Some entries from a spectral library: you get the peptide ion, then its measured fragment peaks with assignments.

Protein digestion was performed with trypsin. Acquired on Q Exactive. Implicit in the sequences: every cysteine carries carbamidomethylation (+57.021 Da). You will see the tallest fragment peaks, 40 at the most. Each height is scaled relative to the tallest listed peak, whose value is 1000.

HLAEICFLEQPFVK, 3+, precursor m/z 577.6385
101.070, 56 <immonium Q> / 103.055, 57 / 110.072, 282 <immonium H> / 116.017, 65 / 120.081, 1000 <immonium F> /
129.103, 124 <y1-H2O> / 130.087, 99 <y1-NH3> / 133.043, 302 <immonium C(cam)> / 136.076, 51 / 147.113, 129 <y1> /
175.120, 70 / 203.103, 62 / 217.134, 173 <internal PF-CO> / 219.150, 51 / 223.156, 190 <a2> /
233.166, 70 / 245.129, 299 <internal PF> / 246.182, 132 <y2> / 251.151, 360 <b2> / 258.108, 55 <internal EQ> /
304.176, 111 <b3-H2O> / 322.189, 82 <b3> / 344.198, 110 <internal PFV> / 387.271, 65 / 393.251, 57 <y3> /
451.231, 433 <b4> / 490.304, 365 <y4> / 536.321, 52 <a5> / 564.315, 253 <b5> / 589.331, 139 /
601.341, 78 <y5-NH3> / 633.337, 128 / 702.418, 68 / 724.349, 148 <b6> / 747.406, 115 <y6> /
860.485, 79 <y7> / 1010.502, 97 / 1123.574, 88 / 1308.652, 146 / 1379.703, 53
Estimated probability: 0.99

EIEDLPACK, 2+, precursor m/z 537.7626
102.056, 277 <a1> / 129.066, 200 / 129.103, 207 <y1-H2O> / 130.087, 94 <y1-NH3> / 133.044, 113 <immonium C(cam)> /
141.103, 56 <internal PA-CO> / 147.113, 173 <y1> / 169.098, 130 <internal PA> / 170.118, 64 / 181.062, 55 /
185.166, 147 / 197.129, 656 / 199.072, 79 / 201.124, 60 / 213.161, 47 /
215.140, 753 <a2> / 223.109, 58 / 225.125, 190 <b2-H2O> / 227.067, 137 <internal ED-H2O> / 243.135, 64 <b2> /
245.078, 217 <internal ED> / 246.182, 105 / 289.134, 81 <y2-H2O> / 290.118, 40 <y2-NH3> / 301.134, 67 /
307.145, 586 <y2> / 329.129, 253 <internal PAC> / 347.139, 55 / 354.167, 68 <b3-H2O> / 378.182, 194 <y3> /
456.171, 65 / 457.220, 42 / 469.197, 39 <b4-H2O> / 475.235, 1000 <y4> / 517.335, 45 /
588.318, 151 <y5> / 701.352, 109 / 703.350, 109 <y6> / 814.387, 44 <y7-H2O> / 832.387, 118 <y7>
Estimated probability: 0.99

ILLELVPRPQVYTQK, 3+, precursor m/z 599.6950
101.071, 119 <immonium Q> / 102.055, 58 <immonium E> / 110.072, 119 / 119.082, 61 / 120.081, 330 /
129.103, 380 <y1-H2O> / 130.087, 233 <y1-NH3> / 136.076, 273 <immonium Y> / 143.118, 48 / 147.113, 223 <y1> /
175.119, 84 / 185.165, 103 / 187.144, 367 / 199.181, 1000 <a2> / 201.124, 61 /
215.140, 399 <internal LE-CO> / 227.176, 519 <b2> / 230.114, 56 <internal TQ> / 239.151, 54 / 240.134, 68 /
243.134, 662 <internal LE> / 249.124, 52 / 257.161, 145 <y2-H2O> / 258.145, 202 <y2-NH3> / 275.171, 49 <y2> /
356.220, 247 <internal LLE> / 376.218, 128 <y3> / 451.230, 88 / 578.347, 48 / 608.347, 46 <y10++> /
831.432, 88 / 944.512, 67 / 970.511, 53 / 1004.625, 57 / 1099.591, 67 <y9-NH3> /
1116.613, 688 <y9> / 1268.732, 52 / 1328.768, 97 <y11> / 1457.817, 97 <y12> / 1570.887, 114 <y13>
Estimated probability: 0.99

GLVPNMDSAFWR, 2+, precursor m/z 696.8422
104.053, 39 <immonium M> / 120.082, 180 <immonium F> / 129.103, 90 / 136.076, 80 / 141.103, 51 /
143.118, 342 <a2> / 158.093, 41 <y1-NH3> / 167.082, 103 / 169.134, 45 <internal VP-CO> / 171.113, 371 <b2> /
175.119, 245 <y1> / 197.129, 47 <internal VP> / 200.140, 53 / 212.104, 412 <internal PN> / 219.150, 43 /
228.135, 62 / 231.097, 43 / 244.166, 39 / 317.176, 78 / 344.173, 79 <y2-NH3> /
361.199, 76 <y2> / 367.209, 104 / 414.666, 40 / 441.145, 66 / 458.171, 59 <internal PNMD> /
491.240, 42 <y3-NH3> / 508.271, 79 <y3> / 513.317, 107 / 579.310, 76 <y4> / 628.345, 58 /
666.338, 635 <y5> / 699.379, 46 / 781.365, 307 <y6> / 796.433, 216 / 912.406, 335 <y7> /
1009.420, 110 <y8-NH3> / 1026.448, 495 <y8> / 1106.478, 60 <y9-NH3> / 1123.502, 1000 <y9> / 1393.733, 66
Estimated probability: 0.99

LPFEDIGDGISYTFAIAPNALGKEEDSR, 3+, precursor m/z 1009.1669
120.081, 370 <immonium F> / 136.076, 156 <immonium Y> / 175.119, 38 <y1> / 183.149, 49 <a2> / 211.144, 56 <b2> /
212.103, 54 <internal PN> / 217.134, 55 / 245.128, 64 <y2-NH3> / 249.124, 38 <internal TF> / 262.151, 313 <y2> /
283.140, 80 <internal APN> / 334.140, 127 / 374.171, 65 <internal PFE> / 489.199, 150 <y4-NH3> / 506.220, 50 <y4> /
602.282, 120 <b5> / 635.263, 41 <y5> / 687.370, 42 <a6> / 701.370, 41 / 715.368, 38 <b6> /
820.379, 181 <y7> / 885.495, 42 / 887.414, 47 <b8> / 933.467, 74 <y8> / 944.436, 93 <b9> /
954.454, 41 / 1004.503, 51 <y9> / 1057.521, 178 <b10> / 1118.549, 55 <y10> / 1126.542, 140 <b11-H2O> /
1144.555, 64 <b11> / 1147.580, 66 / 1198.570, 38 <y11-NH3> / 1215.597, 1000 <y11> / 1286.636, 439 <y12> /
1289.619, 53 / 1390.661, 196 <b13-H2O> / 1399.720, 160 <y13> / 1408.673, 83 <b13> / 1470.759, 83 <y14>
Estimated probability: 0.98

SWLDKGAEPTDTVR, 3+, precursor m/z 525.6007
101.070, 152 <internal GA-CO> / 102.056, 61 <immonium E> / 115.051, 275 / 120.081, 58 / 129.066, 60 <internal GA> /
129.103, 896 / 130.087, 92 / 132.081, 360 / 147.113, 122 / 157.098, 96 /
159.092, 132 <immonium W> / 171.113, 64 / 175.119, 185 <y1> / 186.125, 58 <internal KG> / 187.087, 363 /
187.145, 1000 / 201.124, 75 <internal TV> / 209.092, 70 / 215.140, 111 / 226.119, 129 /
244.130, 119 <internal DK> / 246.125, 602 <a2> / 258.145, 99 / 259.124, 70 / 274.120, 299 <b2> /
285.228, 99 / 301.151, 57 <internal DKG> / 375.237, 283 <y3> / 414.239, 66 <internal LDKG> / 490.264, 159 <y4> /
591.312, 231 <y5> / 670.355, 74 <y6-H2O> / 688.364, 746 <y6> / 802.470, 114 / 817.411, 89 <y7> /
873.502, 115 / 888.444, 85 <y8> / 945.467, 433 <y9> / 988.540, 127 / 1073.568, 111 <y10>
Estimated probability: 0.99